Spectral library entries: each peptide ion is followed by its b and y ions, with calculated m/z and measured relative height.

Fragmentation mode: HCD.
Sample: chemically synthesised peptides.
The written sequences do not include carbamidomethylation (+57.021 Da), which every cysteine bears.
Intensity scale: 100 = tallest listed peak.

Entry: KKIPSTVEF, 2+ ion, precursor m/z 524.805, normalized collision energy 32
[166.086 100][y(1)] [257.197 16][b(2)] [295.129 19][y(2)]
[328.211 5][b(6)^2+] [370.281 69][b(3)] [377.745 20][b(7)^2+]
[394.197 3][y(3)] [442.266 31][b(8)^2+] [467.334 3][b(4)]
[554.366 6][b(5)] [655.414 26][b(6)] [679.330 36][y(6)]
[754.482 75][b(7)] [792.414 6][y(7)] [883.525 48][b(8)]
[920.509 6][y(8)]

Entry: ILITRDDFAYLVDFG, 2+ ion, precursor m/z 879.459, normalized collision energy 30
[223.108 47][y(2)] [227.175 15][b(2)] [338.135 12][y(3)]
[340.259 2][b(3)] [414.235 1][b(7)^2+] [437.203 4][y(4)]
[487.769 3][b(8)^2+] [523.287 14][b(9)^2+] [550.287 3][y(5)]
[597.408 3][b(5)] [604.819 20][b(10)^2+] [661.361 5][b(11)^2+]
[712.435 2][b(6)] [827.462 15][b(7)] [974.531 12][b(8)]
[1045.568 79][b(9)] [1208.631 100][b(10)] [1321.715 44][b(11)]
[1420.783 16][b(12)] [1531.743 1][y(13)] [1535.810 21][b(13)]

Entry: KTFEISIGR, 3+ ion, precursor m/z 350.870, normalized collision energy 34
[175.119 41][y(1)] [216.632 2][y(4)^2+] [230.150 6][b(2)]
[232.140 73][y(2)] [253.634 1][b(4)^2+] [345.224 59][y(3)]
[377.218 8][b(3)] [432.257 100][y(4)] [506.261 17][b(4)]
[545.341 5][y(5)] [619.345 3][b(5)] [674.383 1][y(6)]
[706.377 1][b(6)]

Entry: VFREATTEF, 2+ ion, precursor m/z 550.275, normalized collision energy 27
[166.086 79][y(1)] [247.144 2][b(2)] [295.129 8][y(2)]
[396.177 3][y(3)] [403.245 3][b(3)] [467.735 5][b(8)^2+]
[603.325 12][b(5)] [704.373 29][b(6)] [805.420 52][b(7)]
[853.405 9][y(7)] [934.463 100][b(8)] [1000.473 5][y(8)]

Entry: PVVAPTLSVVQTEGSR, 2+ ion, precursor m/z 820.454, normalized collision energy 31
[175.119 1][y(1)] [197.128 44][b(2)] [296.197 50][b(3)]
[319.172 4][y(3)] [367.234 32][b(4)] [448.215 1][y(4)]
[464.287 3][b(5)] [549.263 4][y(5)] [565.334 1][b(6)]
[637.341 16][y(12)^2+] [672.859 7][y(13)^2+] [677.321 6][y(6)]
[678.419 2][b(7)] [765.451 1][b(8)] [776.390 11][y(7)]
[864.519 1][b(9)] [875.458 6][y(8)] [962.490 19][y(9)]
[1075.574 6][y(10)] [1176.622 7][y(11)] [1273.675 100][y(12)]
[1344.712 25][y(13)] [1443.780 16][y(14)] [1542.849 1][y(15)]

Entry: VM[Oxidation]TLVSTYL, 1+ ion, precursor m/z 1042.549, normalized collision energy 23
[247.111 10][b(2)] [295.165 2][y(2)] [348.159 12][b(3)]
[396.213 2][y(3)] [461.243 65][b(4)] [483.245 3][y(4)]
[560.311 100][b(5)] [582.313 10][y(5)] [647.343 25][b(6)]
[695.397 5][y(6)] [748.391 28][b(7)] [796.445 11][y(7)]
[911.454 55][b(8)]

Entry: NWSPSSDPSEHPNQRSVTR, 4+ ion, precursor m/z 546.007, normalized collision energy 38
[175.119 9][y(1)] [301.130 11][b(2)] [388.162 3][b(3)]
[462.267 5][y(4)] [469.908 18][y(12)^3+] [479.265 16][y(8)^2+]
[508.250 2][y(13)^3+] [547.794 21][y(9)^2+] [566.271 2][y(15)^3+]
[598.622 5][y(16)^3+] [612.316 5][y(10)^2+] [655.832 11][y(11)^2+]
[704.358 100][y(12)^2+] [761.871 4][y(13)^2+] [805.388 9][y(14)^2+]
[848.904 17][y(15)^2+] [957.522 3][y(8)]

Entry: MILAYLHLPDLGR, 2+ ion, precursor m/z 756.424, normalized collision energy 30
[175.119 8][y(1)] [232.140 5][y(2)] [245.132 45][b(2)]
[345.224 49][y(3)] [358.216 33][b(3)] [404.227 13][y(7)^2+]
[429.253 30][b(4)] [460.251 4][y(4)] [460.769 7][y(8)^2+]
[542.301 13][y(9)^2+] [557.304 82][y(5)] [577.819 21][y(10)^2+]
[592.316 23][b(5)] [634.362 45][y(11)^2+] [670.388 49][y(6)]
[690.904 8][y(12)^2+] [705.400 9][b(6)] [807.447 100][y(7)]
[842.459 25][b(7)] [920.531 56][y(8)] [955.543 25][b(8)]
[1083.595 45][y(9)] [1154.632 32][y(10)] [1167.623 10][b(10)]
[1267.716 25][y(11)]

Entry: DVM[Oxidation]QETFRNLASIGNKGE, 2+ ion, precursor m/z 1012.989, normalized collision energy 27
[148.060 6][y(1)] [215.103 6][b(2)] [333.177 49][y(3)]
[362.138 11][b(3)] [447.220 14][y(4)] [490.197 6][b(4)]
[504.241 100][y(5)] [617.325 34][y(6)] [619.239 12][b(5)]
[661.314 6][b(11)^2+] [704.357 41][y(7)] [704.830 7][b(12)^2+]
[775.394 23][y(8)] [832.424 12][y(15)^2+] [905.941 16][y(16)^2+]
[939.462 30][b(17)^2+] [955.475 27][y(17)^2+] [1002.521 7][y(10)]
[1137.499 8][b(9)] [1158.623 8][y(11)] [1250.583 12][b(10)]
[1321.620 26][b(11)] [1408.653 8][b(12)] [1521.737 13][b(13)]

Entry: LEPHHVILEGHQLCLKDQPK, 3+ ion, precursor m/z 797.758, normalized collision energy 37
[147.113 24][y(1)] [243.134 27][b(2)] [244.166 100][y(2)]
[372.224 10][y(3)] [477.246 8][b(4)] [487.251 20][y(4)]
[614.305 13][b(5)] [615.346 17][y(5)] [631.836 12][b(11)^2+]
[662.346 14][y(11)^2+] [713.373 23][b(6)] [728.430 19][y(6)]
[783.409 17][y(13)^2+] [826.457 22][b(7)] [839.951 20][y(14)^2+]
[888.461 39][y(7)] [889.485 35][y(15)^2+] [958.015 38][y(16)^2+]
[1001.545 36][y(8)] [1068.584 11][b(9)] [1125.605 13][b(10)]
[1129.603 19][y(9)] [1323.684 10][y(11)] [1452.726 7][y(12)]
[1565.810 7][y(13)]

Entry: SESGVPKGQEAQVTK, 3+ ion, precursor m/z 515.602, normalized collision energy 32
[147.113 7][y(1)] [217.082 31][b(2)] [248.160 10][y(2)]
[304.114 2][b(3)] [347.229 3][y(3)] [361.135 1][b(4)]
[460.204 1][b(5)] [475.287 2][y(4)] [494.775 7][y(9)^2+]
[543.301 100][y(10)^2+] [546.325 4][y(5)] [592.835 5][y(11)^2+]
[621.346 9][y(12)^2+] [664.862 59][y(13)^2+] [675.367 4][y(6)]
[729.383 1][y(14)^2+] [803.426 2][y(7)] [860.447 20][y(8)]
[988.542 4][y(9)] [1085.595 13][y(10)]

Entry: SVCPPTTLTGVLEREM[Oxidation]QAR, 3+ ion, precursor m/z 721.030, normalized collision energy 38
[175.119 73][y(1)] [187.108 51][b(2)] [246.156 7][y(2)]
[347.138 32][b(3)] [374.215 9][y(3)] [403.701 8][y(6)^2+]
[521.250 5][y(4)] [602.809 13][y(10)^2+] [653.333 31][y(11)^2+]
[709.875 21][y(12)^2+] [760.398 31][y(13)^2+] [810.922 43][y(14)^2+]
[859.449 100][y(15)^2+] [907.975 68][y(16)^2+] [957.471 9][b(9)]
[987.990 7][y(17)^2+]